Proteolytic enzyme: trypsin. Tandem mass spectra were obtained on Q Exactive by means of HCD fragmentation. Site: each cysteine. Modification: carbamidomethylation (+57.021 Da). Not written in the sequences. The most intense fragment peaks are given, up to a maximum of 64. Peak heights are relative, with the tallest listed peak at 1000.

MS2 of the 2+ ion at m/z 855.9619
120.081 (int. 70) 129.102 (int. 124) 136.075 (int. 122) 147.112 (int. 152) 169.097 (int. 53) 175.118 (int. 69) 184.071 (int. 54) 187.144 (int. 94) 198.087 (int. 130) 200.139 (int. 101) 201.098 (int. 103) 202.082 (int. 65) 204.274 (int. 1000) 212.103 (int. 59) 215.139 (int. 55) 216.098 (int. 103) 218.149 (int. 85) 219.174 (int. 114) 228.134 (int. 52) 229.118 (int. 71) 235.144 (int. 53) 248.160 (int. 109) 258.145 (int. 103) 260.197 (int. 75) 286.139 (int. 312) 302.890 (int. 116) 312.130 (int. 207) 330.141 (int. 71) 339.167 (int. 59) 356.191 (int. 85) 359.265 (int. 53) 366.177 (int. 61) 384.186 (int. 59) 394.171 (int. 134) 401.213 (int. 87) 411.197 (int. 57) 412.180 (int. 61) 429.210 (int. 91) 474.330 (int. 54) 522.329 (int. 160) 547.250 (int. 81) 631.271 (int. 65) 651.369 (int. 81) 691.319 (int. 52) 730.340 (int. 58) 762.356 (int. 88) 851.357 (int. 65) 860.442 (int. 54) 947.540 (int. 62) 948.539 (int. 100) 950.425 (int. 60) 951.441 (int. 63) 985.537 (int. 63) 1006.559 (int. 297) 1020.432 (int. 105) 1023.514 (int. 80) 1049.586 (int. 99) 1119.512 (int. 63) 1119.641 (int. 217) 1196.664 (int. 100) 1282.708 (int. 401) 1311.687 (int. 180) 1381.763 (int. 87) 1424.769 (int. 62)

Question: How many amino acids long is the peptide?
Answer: 16 residues long.

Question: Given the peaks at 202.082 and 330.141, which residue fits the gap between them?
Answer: The spacing of 128.059 matches glutamine (Q), whose residue mass is 128.059.

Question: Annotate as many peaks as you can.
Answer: 147.11 [y1+] | 260.20 [y2+] | 359.27 [y3+] | 522.33 [y4+] | 651.37 [y5+] | 1006.56 [y9+] | 1119.64 [y10+] | 1282.71 [y11+] | 1381.76 [y12+] | 202.08 [b3+] | 330.14 [b4+] | 429.21 [b5+] | 129.10 [y1-H2O+] | 184.07 [b3-H2O+] | 312.13 [b4-H2O+] | 411.20 [b5-H2O+] | 412.18 [b5-NH3+] | 401.21 [a5+] | 356.19 [int(IGNA)] | 136.08 [imm. Y]

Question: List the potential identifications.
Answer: GGSQVYIGNALEYVLK, 0.90

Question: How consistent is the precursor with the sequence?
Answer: m/z calculated: 855.9567. Resulting error: +6.1 ppm.

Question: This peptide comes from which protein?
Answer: Collagen alpha-3(VI) chain (Col6a3, E9PWQ3), residues 1303 to 1318.

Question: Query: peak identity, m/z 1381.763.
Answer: It is y12+ at m/z 1381.763: the last 12 residues (VYIGNALEYVLK), charge 1+.